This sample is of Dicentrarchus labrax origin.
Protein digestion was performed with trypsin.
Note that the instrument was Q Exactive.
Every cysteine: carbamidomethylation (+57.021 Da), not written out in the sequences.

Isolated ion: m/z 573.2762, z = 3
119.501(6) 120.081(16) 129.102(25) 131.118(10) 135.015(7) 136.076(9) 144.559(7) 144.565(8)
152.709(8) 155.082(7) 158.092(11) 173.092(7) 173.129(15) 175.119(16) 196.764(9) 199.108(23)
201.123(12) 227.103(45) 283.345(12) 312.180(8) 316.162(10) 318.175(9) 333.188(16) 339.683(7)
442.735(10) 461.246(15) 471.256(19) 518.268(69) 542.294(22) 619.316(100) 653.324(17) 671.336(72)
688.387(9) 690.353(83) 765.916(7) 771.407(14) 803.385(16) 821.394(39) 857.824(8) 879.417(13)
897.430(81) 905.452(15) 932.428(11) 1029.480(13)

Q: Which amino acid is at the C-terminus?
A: R, arginine.

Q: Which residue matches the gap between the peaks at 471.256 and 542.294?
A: They sit 71.038 apart, and that matches alanine (A) (residue mass 71.037).

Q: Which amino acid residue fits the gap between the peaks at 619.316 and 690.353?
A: A gap of 71.037 fits alanine (A), residue mass 71.037.

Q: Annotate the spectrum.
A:
| m/z | ion |
|---|---|
| 175.12 | y1 +R |
| 333.19 | y3 +SA |
| 461.25 | y4 +Q |
| 518.27 | y5 +G |
| 619.32 | y6 +T |
| 690.35 | y7 +A |
| 821.39 | y8 +M |
| 471.26 | b5 |
| 542.29 | b6 +A |
| 671.34 | b7 +E |
| 897.43 | b9 +PE |
| 158.09 | y1-NH3 |
| 316.16 | y3-NH3 |
| 803.39 | y8-H2O |
| 932.43 | y9-H2O |
| 1029.48 | y10-H2O |
| 653.32 | b7-H2O |
| 879.42 | b9-H2O |
| 155.08 | AT-H2O internal |
| 173.09 | AT internal |
| 199.11 | EP-CO internal |
| 227.10 | EP internal |

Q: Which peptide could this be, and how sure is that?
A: KGDGLAEPEMATGQSAR
Estimated confidence: firm

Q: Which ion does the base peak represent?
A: Peak at m/z 619.316, assigned y6: the last 6 residues (TGQSAR), charge 1+.